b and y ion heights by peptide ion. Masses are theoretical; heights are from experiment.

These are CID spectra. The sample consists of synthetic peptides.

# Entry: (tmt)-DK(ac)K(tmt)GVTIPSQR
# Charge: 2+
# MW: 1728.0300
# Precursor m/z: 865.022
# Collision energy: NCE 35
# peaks
345.1971 (0.040) <b1>
487.2623 (0.220) <y4>
514.8289 (0.020) <b5²⁺>
515.3027 (0.020) <b2>
565.3527 (0.050) <b6²⁺>
600.3464 (0.050) <y5>
607.8746 (0.050) <y9²⁺>
621.8947 (0.070) <b7²⁺>
670.4211 (0.020) <b8²⁺>
692.9273 (1.000) <y10²⁺>
701.3940 (0.070) <y6>
713.9371 (0.130) <b9²⁺>
777.9664 (0.050) <b10²⁺>
800.4625 (0.060) <y7>
857.4839 (0.090) <y8>
872.5605 (0.030) <b3>
929.5820 (0.030) <b4>
1028.6505 (0.070) <b5>
1129.6981 (0.080) <b6>
1214.7418 (0.060) <y9>
1242.7822 (0.160) <b7>
1384.8474 (0.060) <y10>
1554.9255 (0.050) <b10>

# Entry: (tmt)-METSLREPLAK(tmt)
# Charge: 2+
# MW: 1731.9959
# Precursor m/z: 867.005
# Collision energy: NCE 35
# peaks
361.2107 (0.150) <b1>
376.2757 (0.380) <y1>
447.3128 (0.250) <y2>
471.8003 (0.020) <y6²⁺>
474.2627 (0.040) <b6²⁺>
490.2533 (0.230) <b2>
528.3423 (0.020) <y7²⁺>
538.7840 (0.020) <b7²⁺>
560.3969 (0.040) <y3>
571.8584 (0.030) <y8²⁺>
587.3104 (0.110) <b8²⁺>
591.3010 (0.160) <b3>
622.3822 (0.790) <y9²⁺>
643.8524 (0.030) <b9²⁺>
657.4497 (1.000) <y4>
678.3330 (0.230) <b4>
679.3710 (0.220) <b10²⁺>
686.9035 (0.070) <y10²⁺>
786.4922 (0.270) <y5>
791.4171 (0.170) <b5>
942.5934 (0.110) <y6>
947.5182 (0.260) <b6>
1055.6775 (0.080) <y7>
1076.5608 (0.570) <b7>
1142.7095 (0.150) <y8>
1173.6135 (0.030) <b8>
1243.7572 (0.270) <y9>
1286.6976 (0.110) <b9>
1357.7347 (0.300) <b10>
1372.7998 (0.200) <y10>

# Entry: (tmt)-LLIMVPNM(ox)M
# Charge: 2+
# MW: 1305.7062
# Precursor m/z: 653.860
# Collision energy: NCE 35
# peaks
297.0937 (0.020) <y2>
508.1894 (0.900) <y4>
569.4224 (0.050) <b3>
607.2578 (0.080) <y5>
700.4629 (0.080) <b4>
738.2983 (0.040) <y6>
799.5313 (1.000) <b5>
1010.6270 (0.020) <b7>

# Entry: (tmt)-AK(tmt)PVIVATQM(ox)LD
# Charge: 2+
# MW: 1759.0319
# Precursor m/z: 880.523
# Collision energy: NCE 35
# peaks
301.2073 (0.020) <b1>
394.1642 (0.070) <y3>
522.2228 (0.020) <y4>
533.8730 (0.130) <b6²⁺>
569.3916 (0.170) <b7²⁺>
619.9155 (0.180) <b8²⁺>
623.2705 (0.040) <y5>
658.4652 (0.200) <b2>
683.9448 (0.570) <b9²⁺>
694.3076 (0.050) <y6>
730.4232 (0.040) <y11²⁺>
755.5180 (0.020) <b3>
757.4625 (1.000) <b10²⁺>
793.3760 (0.090) <y7>
814.0045 (0.820) <b11²⁺>
854.5864 (0.110) <b4>
906.4601 (0.010) <y8>
967.6705 (0.170) <b5>
1066.7389 (0.260) <b6>
1102.5813 (0.040) <y10>
1137.7760 (0.210) <b7>
1238.8236 (0.140) <b8>
1366.8822 (0.070) <b9>
1459.8391 (0.010) <y11>

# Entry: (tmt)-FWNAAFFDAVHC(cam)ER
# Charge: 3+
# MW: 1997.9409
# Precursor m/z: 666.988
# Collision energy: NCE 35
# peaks
301.1292 (0.220) <y4²⁺>
304.1616 (0.030) <y2>
350.6634 (0.050) <y5²⁺>
377.2386 (0.050) <b1>
386.1819 (0.140) <y6²⁺>
443.6954 (0.100) <y7²⁺>
464.1922 (0.380) <y3>
517.2296 (0.230) <y8²⁺>
563.3179 (0.040) <b2>
590.7639 (0.230) <y9²⁺>
601.2511 (0.890) <y4>
626.2824 (0.030) <y10²⁺>
677.3608 (0.240) <b3>
700.3195 (0.360) <y5>
748.3979 (0.360) <b4>
768.3853 (0.200) <b11²⁺>
771.3566 (0.290) <y6>
811.8621 (0.020) <y13²⁺>
819.4351 (1.000) <b5>
848.4006 (0.060) <b12²⁺>
886.3836 (0.470) <y7>
912.9219 (0.190) <b13²⁺>
966.5035 (0.450) <b6>
1033.4520 (0.290) <y8>
1113.5719 (0.040) <b7>
1180.5204 (0.130) <y9>
1228.5989 (0.100) <b8>
1251.5575 (0.020) <y10>
1299.6360 (0.070) <b9>
1398.7043 (0.090) <b10>

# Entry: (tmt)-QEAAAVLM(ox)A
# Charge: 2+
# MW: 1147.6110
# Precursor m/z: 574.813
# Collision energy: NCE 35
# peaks
237.0903 (0.303) <y2>
350.1744 (0.575) <y3>
449.2428 (0.151) <y4>
520.2800 (0.091) <y5>
558.3085 (0.091) <b3>
591.3171 (0.030) <y6>
629.3456 (0.091) <b4>
700.3827 (0.333) <b5>
799.4511 (1.000) <b6>
912.5352 (0.727) <b7>